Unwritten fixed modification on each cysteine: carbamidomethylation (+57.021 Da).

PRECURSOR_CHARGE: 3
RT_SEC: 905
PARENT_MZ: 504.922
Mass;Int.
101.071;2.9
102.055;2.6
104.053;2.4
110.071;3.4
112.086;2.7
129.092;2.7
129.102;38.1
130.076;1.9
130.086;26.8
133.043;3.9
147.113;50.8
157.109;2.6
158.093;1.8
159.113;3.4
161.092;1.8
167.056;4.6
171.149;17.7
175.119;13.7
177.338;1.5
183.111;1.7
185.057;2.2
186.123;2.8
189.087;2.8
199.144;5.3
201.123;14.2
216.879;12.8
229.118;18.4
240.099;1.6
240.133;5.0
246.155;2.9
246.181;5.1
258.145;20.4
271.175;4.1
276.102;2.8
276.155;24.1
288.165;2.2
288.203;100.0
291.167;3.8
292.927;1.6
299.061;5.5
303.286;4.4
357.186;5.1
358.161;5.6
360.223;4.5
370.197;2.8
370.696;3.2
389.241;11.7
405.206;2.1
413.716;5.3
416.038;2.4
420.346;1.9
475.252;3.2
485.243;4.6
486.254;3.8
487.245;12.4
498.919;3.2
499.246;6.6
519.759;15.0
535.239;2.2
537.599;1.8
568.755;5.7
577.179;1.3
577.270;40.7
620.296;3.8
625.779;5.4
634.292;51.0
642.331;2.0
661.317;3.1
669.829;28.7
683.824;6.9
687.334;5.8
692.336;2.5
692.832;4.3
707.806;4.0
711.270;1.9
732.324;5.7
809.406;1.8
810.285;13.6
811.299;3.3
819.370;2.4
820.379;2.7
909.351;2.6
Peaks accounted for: y1 = 147.113, y2 = 246.181, y3 = 360.223, y4 = 475.252, y6 = 687.334, b3 = 357.186, b4 = 485.243, b7²⁺ = 413.716, b9²⁺ = 519.759, b10²⁺ = 577.270, b11²⁺ = 634.292, b12²⁺ = 683.824, y1-H2O = 129.102, y1-NH3 = 130.086, y12-H2O²⁺ = 669.829, b7-NH3 = 809.406, b7-NH3²⁺ = 405.206, b10-NH3²⁺ = 568.755, b11-NH3²⁺ = 625.779, prec-H2O³⁺ = 498.919, prec-NH3³⁺ = 499.246, immonium Q = 101.071, immonium E = 102.055, immonium R-NH3 = 112.086
Interpretation: RAEQQGRPDDNVK 0.99
Mods: none; Formula: C60H101N23O23; Calculated mass: 1511.7441 Da; Matched intensity: 45%; Bond coverage: 7 of 12; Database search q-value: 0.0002

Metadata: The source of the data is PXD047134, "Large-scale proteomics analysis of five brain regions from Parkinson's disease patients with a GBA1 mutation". organism=Homo sapiens. Non-targeted proteomics of post-mortem brain tissue from Parkinson's disease patients with a GBA1 mutation, idiopathic Parkinson's disease patients and matched controls. The study asks how protein levels and pathways differ between these groups across five brain regions. The sample: material: brain tissue; clinical group: idiopathic Parkinson's disease. Digestion enzyme: trypsin. Instrument used: Q Exactive HF. Fragmentation used: HCD.